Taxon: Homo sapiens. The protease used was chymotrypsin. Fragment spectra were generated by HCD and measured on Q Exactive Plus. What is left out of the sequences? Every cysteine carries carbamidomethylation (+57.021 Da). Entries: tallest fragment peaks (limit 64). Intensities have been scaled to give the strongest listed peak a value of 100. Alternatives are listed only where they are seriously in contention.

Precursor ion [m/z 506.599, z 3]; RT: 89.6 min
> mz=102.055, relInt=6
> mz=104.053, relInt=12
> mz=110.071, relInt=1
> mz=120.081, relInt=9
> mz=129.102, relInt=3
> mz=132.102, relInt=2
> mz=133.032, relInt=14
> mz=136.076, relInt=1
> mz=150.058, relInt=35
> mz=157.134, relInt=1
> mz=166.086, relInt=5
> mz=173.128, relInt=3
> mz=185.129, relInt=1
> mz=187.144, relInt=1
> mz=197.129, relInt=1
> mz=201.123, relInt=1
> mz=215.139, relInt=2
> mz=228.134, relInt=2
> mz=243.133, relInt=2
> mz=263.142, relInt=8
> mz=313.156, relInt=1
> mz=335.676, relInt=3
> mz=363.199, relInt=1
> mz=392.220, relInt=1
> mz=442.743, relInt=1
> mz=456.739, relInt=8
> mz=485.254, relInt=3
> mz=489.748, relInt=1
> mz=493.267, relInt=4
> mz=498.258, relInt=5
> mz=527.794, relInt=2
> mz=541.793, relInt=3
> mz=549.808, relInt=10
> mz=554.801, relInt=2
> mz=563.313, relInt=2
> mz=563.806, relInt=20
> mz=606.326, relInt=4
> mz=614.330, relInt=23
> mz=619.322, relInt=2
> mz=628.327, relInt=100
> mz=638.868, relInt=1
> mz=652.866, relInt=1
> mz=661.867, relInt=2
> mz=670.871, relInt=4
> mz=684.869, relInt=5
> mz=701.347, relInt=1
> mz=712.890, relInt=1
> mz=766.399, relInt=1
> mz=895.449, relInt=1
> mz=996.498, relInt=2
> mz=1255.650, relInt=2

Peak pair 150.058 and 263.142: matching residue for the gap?
The spacing of 113.084 matches leucine or isoleucine (L/I), whose residue mass is 113.084.

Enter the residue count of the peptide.
A total of 12 residues.

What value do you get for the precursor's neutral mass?
1516.775 Da, calculated as (m/z − 1.00728) × 3.

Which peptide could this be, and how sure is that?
{"RRMPELETLEIM": 0.99}

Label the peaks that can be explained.
- 102.055: E immonium
- 104.053: M immonium
- 150.058: y(1)
- 187.144: int TL-CO
- 197.129: int TL-H2O
- 215.139: int TL
- 243.133: int EL
- 263.142: y(2)
- 335.676: b(5)^2
- 392.220: b(6)^2
- 456.739: b(7)^2
- 498.258: b(8)-H2O^2
- 554.801: b(9)-H2O^2
- 563.806: b(9)^2
- 619.322: b(10)-H2O^2
- 628.327: b(10)^2
- 684.869: b(11)^2
- 766.399: b(6)-NH3
- 895.449: b(7)-NH3
- 996.498: b(8)-NH3
- 1255.650: b(10)

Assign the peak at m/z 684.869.
m/z 684.869 is labelled b(11)^2, which refers to the first 11 residues (RRMPELETLEI), charge 2+.

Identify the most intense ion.
mz=628.327; ion=b(10)^2; description=the first 10 residues (RRMPELETLE), charge 2+

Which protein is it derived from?
Pyruvate dehydrogenase phosphatase regulatory subunit, mitochondrial (PDPR, Q8NCN5), residues 341 to 352.

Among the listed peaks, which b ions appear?
b5, b6, b7, b9, b10 and b11.